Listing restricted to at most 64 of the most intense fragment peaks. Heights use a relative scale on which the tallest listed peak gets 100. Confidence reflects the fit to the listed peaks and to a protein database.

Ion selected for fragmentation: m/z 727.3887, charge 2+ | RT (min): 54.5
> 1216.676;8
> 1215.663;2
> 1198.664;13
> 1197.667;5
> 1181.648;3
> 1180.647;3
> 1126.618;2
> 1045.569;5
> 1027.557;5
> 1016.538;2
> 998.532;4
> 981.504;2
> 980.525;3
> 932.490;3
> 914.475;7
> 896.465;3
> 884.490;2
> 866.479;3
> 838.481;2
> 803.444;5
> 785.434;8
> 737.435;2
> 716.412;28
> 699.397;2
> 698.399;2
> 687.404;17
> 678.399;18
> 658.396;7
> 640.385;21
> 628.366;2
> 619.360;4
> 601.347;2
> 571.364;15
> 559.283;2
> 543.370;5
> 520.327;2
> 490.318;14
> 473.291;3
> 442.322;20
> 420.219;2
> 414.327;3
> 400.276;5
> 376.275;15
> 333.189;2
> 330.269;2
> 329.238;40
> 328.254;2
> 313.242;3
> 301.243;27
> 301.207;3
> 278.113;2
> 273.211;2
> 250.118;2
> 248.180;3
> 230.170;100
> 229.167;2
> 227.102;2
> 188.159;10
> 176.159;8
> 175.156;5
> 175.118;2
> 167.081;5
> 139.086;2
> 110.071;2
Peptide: [TMT6plex]-VLES[Phospho]PENK[TMT6plex] (prob. 0.99)
PTMs: a TMT 6/10/11-plex tag on the N-terminus, phosphorylation on S4 and a TMT 6/10/11-plex tag on K8; Molecular formula: C55[13C]8H107N12[15N]2O22P; Theoretical neutral mass: 1452.7631 Da; Precursor error: -0.2 ppm; Matched intensity: 69%; Bonds covered: 7 of 7; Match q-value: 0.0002; Protein match: EH domain-binding protein 1-like protein 1 (EHBP1L1, Q8N3D4); Organism: Homo sapiens; Residues the ladder does not order: none
Peaks accounted for:
230.17 tag ion
329.24 b_1
716.41 y_4
301.24 a_1
640.39 b_4-H3PO4
442.32 b_2
678.40 precursor-H3PO4 2+
376.28 y_1
571.36 b_3
490.32 y_2
785.43 y_5-H3PO4
914.48 y_6-H3PO4
1027.56 y_7-H3PO4
543.37 a_3
619.36 y_3
866.48 b_6-H3PO4
414.33 a_2
980.53 b_7-H3PO4
473.29 y_2-NH3
601.35 y_3-H2O
698.40 y_4-H2O
227.10 internal PE
737.44 b_5-H3PO4

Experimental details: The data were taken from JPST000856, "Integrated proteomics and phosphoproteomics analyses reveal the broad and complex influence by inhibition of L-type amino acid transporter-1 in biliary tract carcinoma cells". Organism of origin: Homo sapiens. Experimental condition: strain: KKU-100; material: biliary tract cancer cells; extract: IMAC phosphopeptide enrichment. Digestion was done with trypsin. Acquired on Q Exactive.